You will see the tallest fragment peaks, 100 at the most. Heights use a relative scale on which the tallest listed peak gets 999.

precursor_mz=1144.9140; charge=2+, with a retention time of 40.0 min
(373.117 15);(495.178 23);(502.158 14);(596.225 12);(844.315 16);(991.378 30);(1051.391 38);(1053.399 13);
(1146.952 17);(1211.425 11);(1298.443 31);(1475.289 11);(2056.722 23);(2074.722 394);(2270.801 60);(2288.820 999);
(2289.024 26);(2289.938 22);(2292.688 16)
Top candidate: DVPC[Carbamidomethyl]DEQFSC[Carbamidomethyl]PDNETC[Carbamidomethyl]C[Carbamidomethyl]R
P(correct): 90%
Competing matches: n/a
Modifications: carbamidomethylation on C4, carbamidomethylation on C10, carbamidomethylation on C16 and carbamidomethylation on C17 | Formula: C88H133N27O37S4 | Error: -4.5 ppm | Intensity explained: 91% | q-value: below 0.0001 | Neutral mass: 2287.813 Da
Peak identities:
y3	495.18
y4	596.23
y8	1051.39
y9	1211.43
y10	1298.44
y16	2074.72
b7	844.32
b8	991.38
y16-H2O	2056.72
precursor	2288.82
PC[Carbamidomethyl]D internal	373.12
PC[Carbamidomethyl]DE internal	502.16

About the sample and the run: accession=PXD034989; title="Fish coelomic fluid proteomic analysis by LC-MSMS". The peptides come from proteins digested with trypsin. Tandem mass spectra were obtained on timsTOF Pro.